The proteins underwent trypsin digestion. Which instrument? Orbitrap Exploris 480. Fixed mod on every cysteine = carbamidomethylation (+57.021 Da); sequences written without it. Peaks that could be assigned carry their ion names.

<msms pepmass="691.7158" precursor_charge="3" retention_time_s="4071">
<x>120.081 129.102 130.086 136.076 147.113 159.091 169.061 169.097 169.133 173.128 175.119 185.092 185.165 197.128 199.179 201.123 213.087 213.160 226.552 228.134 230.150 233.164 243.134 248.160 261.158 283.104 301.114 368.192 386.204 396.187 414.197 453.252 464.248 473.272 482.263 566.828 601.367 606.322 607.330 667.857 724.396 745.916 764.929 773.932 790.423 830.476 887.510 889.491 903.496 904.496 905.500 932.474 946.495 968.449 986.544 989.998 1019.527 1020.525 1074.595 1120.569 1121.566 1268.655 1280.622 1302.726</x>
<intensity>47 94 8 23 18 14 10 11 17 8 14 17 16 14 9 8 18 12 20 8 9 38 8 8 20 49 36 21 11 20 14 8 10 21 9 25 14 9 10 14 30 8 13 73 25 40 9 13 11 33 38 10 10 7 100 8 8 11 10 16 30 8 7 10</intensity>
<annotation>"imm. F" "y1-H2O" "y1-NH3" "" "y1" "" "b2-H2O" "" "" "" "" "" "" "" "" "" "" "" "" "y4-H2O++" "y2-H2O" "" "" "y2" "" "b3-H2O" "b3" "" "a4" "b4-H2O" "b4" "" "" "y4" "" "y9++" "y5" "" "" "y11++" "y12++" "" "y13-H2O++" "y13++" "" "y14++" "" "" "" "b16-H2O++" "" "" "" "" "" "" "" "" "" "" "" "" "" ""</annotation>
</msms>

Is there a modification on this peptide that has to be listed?
Nope.

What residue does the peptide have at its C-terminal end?
Residue: lysine (K).

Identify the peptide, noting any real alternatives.
1. EGNLIVLSDIRFDKPQTK 0.99

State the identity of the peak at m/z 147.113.
The peak at m/z 147.113 is the ion y1, which here means the last residue (K), charge 1+.

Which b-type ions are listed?
b3 and b4.

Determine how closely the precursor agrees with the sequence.
Calculation gives m/z 691.7161, hence an error of -0.5 ppm.

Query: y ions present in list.
y1, y2, y4, y5, y9, y11, y12, y13 and y14.